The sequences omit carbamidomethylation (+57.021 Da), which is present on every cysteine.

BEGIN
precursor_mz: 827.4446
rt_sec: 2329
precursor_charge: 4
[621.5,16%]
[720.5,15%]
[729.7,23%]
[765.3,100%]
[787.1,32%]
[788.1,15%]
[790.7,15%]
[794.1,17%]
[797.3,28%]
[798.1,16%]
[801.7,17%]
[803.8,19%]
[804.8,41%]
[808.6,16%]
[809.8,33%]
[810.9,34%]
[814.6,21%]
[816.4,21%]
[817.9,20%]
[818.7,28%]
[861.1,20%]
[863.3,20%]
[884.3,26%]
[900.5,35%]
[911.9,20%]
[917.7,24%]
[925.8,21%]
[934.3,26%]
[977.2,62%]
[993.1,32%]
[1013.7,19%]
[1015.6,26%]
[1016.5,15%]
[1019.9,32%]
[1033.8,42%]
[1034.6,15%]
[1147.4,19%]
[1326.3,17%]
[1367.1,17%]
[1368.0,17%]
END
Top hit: YSKETIRHPETDEIIIRPDELITPEIAK [near certain, 99%]
Mods: none; Explained intensity: 44%; Backbone bonds with an ion: 12 of 27; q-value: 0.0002; Precursor neutral mass: 3305.749 Da; Residues the ladder does not order: Y1-S2, E4-T5, I6-R7, P9-E10, T11-D12, I15-D19, L21-E25, I26-K28
What each peak is: 1013.7 is y9 | 804.8 is y14 2+ | 861.1 is y15 2+ | 925.8 is y16 2+ | 1033.8 is y18 2+ | 810.9 is y21 3+ | 900.5 is y23 3+ | 977.2 is y25 3+ | 1019.9 is y26 3+ | 1015.6 is b8 | 621.5 is b10 2+ | 729.7 is b12 2+ | 794.1 is b13 2+ | 808.6 is b20 3+ | 993.1 is b25 3+ | 1016.5 is b8 iso1

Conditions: The sample was prepared from Staphylococcus aureus. Proteins were cut into peptides with trypsin. Fragmentation was carried out by CID, with LTQ Orbitrap Elite as the instrument. The fragment scans are low resolution (about ±0.5 m/z).